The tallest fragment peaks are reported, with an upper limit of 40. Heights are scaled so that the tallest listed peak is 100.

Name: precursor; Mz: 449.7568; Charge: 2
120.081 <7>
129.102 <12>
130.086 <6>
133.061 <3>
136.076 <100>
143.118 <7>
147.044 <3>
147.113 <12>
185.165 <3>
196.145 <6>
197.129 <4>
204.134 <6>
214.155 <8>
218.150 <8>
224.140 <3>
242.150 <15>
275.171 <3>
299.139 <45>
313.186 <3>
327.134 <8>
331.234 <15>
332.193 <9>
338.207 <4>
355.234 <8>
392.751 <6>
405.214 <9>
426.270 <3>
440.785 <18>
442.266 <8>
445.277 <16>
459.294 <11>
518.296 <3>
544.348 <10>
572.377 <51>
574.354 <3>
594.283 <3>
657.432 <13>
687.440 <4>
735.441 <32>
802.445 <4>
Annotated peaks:
147.11 y(1)
218.15 y(2)
331.23 y(3)
459.29 y(4)
572.38 y(5)
735.44 y(6)
327.13 b(2)
129.10 y(1)-H2O
130.09 y(1)-NH3
442.27 y(4)-NH3
299.14 a(2)
313.19 int. QLA
405.21 int. YIQ
426.27 int. IQLA
518.30 int. YIQL
136.08 Imm-Y
Top candidate: YYIQLAK
Confidence: secure
Precursor mass error: +3.4 ppm; From protein: Pyruvate carboxylase (Celly_0558, F0RAK0); Measured neutral mass: 897.499 Da; Residues the ladder does not order: none
Likely also present: QILVLGAGK (2+, m/z 449.79): y(2) 204.13, b(2) 242.15, y(3) 275.17, y(4) 332.19, b(3) 355.23, y(5) 445.28, y(6) 544.35, y(7) 657.43

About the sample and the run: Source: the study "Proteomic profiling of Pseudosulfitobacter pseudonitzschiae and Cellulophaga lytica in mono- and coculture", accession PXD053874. Species listed for the study: Cellulophaga lytica and Pseudosulfitobacter pseudonitzschiae. Conditions of this sample: material: cells from agar colonies; medium: RMAR agar (1.2% agar). Enzyme used for proteolysis: trypsin. Mass spectrometer: Orbitrap Exploris 480. Fragmentation method: HCD.